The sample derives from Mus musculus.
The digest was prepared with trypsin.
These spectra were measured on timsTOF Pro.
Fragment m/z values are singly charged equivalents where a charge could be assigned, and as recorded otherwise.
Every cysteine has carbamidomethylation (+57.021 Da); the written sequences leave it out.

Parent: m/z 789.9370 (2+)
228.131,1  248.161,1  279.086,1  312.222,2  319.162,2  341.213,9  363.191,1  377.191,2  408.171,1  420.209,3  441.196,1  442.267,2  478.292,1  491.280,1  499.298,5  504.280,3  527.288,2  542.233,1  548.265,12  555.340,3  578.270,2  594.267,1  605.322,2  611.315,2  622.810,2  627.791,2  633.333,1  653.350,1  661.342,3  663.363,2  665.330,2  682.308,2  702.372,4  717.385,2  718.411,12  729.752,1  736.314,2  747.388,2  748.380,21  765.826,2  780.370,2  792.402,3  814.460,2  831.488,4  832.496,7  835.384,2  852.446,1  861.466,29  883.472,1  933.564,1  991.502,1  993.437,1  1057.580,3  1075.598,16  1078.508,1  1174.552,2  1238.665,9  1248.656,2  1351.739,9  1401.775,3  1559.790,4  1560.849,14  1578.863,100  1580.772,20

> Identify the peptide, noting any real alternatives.
1) LNLYK(+86.04)LSLQGDTK (good)

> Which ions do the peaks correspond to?
1578.863 is parent, 861.466 is y8, 748.380 is y7, 1075.598 is y9, 548.265 is y5, 718.411 is b5, 1238.665 is y10, 1351.739 is y11, 341.213 is b3, 831.488 is b6, 420.209 is y4, 661.342 is y6, 504.280 is b4, 1057.580 is y9-H2O, 605.322 is NLYK(+86.04) internal, 814.460 is b6-NH3, 611.315 is y10-NH3²⁺, 442.267 is LSLQ internal, 228.131 is b2, 248.161 is y2, 363.191 is y3

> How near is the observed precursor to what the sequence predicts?
That is an error of -4.4 ppm, since the calculated m/z is 789.9405.

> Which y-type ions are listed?
y2, y3, y4, y5, y6, y7, y8, y9, y10 and y11.

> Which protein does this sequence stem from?
Carboxylesterase 1F (Ces1f, Q91WU0), residues 300 to 312.